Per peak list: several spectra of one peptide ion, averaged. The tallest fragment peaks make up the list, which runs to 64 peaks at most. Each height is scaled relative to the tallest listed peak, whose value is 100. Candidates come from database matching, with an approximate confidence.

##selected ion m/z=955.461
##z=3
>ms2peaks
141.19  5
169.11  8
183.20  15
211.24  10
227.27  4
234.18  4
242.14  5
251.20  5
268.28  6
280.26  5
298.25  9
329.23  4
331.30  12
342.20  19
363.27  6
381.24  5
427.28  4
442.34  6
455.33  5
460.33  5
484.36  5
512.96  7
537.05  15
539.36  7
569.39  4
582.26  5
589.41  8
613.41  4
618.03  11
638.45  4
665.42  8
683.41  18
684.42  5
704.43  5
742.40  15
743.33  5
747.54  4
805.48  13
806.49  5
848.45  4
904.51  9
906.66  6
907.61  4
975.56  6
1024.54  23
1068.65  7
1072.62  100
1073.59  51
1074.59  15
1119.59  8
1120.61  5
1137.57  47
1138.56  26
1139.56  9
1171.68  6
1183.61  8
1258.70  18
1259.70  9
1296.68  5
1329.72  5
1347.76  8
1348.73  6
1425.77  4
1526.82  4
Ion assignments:
ion	m/z
y10	1072.62
y10 iso1	1073.59
b10	1137.57
b9	1024.54
b6 2+	342.20
y12	1258.70
b6	683.41
y10 2+	537.05
y7	805.48
y3	331.30
b11 2+	618.03
y8	904.51
y12 iso1	1259.70
b12	1347.76
y5	589.41
b10-H2O	1119.59
b9 2+	512.96
y4-H2O	442.34
y9	975.56
b12 iso1	1348.73
y11	1171.68
b5	582.26
b6 iso1	684.42
y4	460.33
b8 2+	455.33
y7 iso1	806.49
b2	251.20
y6	704.43
b10-H2O iso1	1120.61
b10 2+	569.39
y2	234.18
b4 2+	227.27
Call: LHDSETPEDIPISTASVPAVTDEEPSK (near certain)
Modified residues: none
Calculated mass: 2863.3611 Da
Intensity explained: 66%

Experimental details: Species sampled: Zea mays. The technique used to fragment the peptides was HCD. The fragment scans are low resolution (about ±0.5 m/z).